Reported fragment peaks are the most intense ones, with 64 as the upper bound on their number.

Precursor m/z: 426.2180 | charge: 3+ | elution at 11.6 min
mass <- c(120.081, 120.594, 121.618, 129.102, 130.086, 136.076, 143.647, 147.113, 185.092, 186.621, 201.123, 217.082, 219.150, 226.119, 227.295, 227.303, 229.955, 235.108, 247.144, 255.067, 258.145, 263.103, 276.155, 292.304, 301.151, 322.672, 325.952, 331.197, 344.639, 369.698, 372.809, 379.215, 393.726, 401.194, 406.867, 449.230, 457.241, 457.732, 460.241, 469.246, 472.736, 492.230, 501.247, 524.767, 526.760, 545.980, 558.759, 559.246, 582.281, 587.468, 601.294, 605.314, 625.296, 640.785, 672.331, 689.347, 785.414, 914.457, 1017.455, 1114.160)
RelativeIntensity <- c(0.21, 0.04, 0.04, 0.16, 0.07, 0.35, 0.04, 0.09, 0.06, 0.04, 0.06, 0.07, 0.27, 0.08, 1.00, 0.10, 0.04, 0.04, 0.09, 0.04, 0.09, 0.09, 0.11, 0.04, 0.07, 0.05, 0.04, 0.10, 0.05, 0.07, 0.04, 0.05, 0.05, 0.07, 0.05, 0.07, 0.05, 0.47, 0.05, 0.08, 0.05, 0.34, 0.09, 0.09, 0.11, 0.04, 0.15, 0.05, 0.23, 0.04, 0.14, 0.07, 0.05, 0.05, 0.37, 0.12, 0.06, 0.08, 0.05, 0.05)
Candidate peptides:
  IDRTDAISEEK [confident, 99%]
Modified residues: none
Formula: C52H89N15O22
Calculated monoisotopic mass: 1275.6307 Da
Matched intensity: 30%
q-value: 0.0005
Protein's organism: Homo sapiens
Neutral mass: 1275.632 Da
Explained peaks: 129.102 [y1-H2O], 130.086 [y1-NH3], 147.113 [y1], 201.123 [a2], 258.145 [y2-H2O], 276.155 [y2], 301.151 [b5++], 492.230 [y4], 501.247 [b9++], 524.767 [y9++], 582.281 [y10++], 601.294 [b5], 605.314 [y5], 672.331 [b6], 785.414 [b7]

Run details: Biological source: Homo sapiens. Tissue was pulverised and extracted in RIPA buffer. EVs were isolated by collagenase digestion, size exclusion chromatography and density gradient ultracentrifugation. Digestion used the PreOmics iST kit (Lys-C/trypsin). Label-free LC-MS/MS was run on an Orbitrap Exploris 480. Enzyme used for proteolysis: trypsin. Which instrument and fragmentation? Orbitrap Exploris 480 and HCD.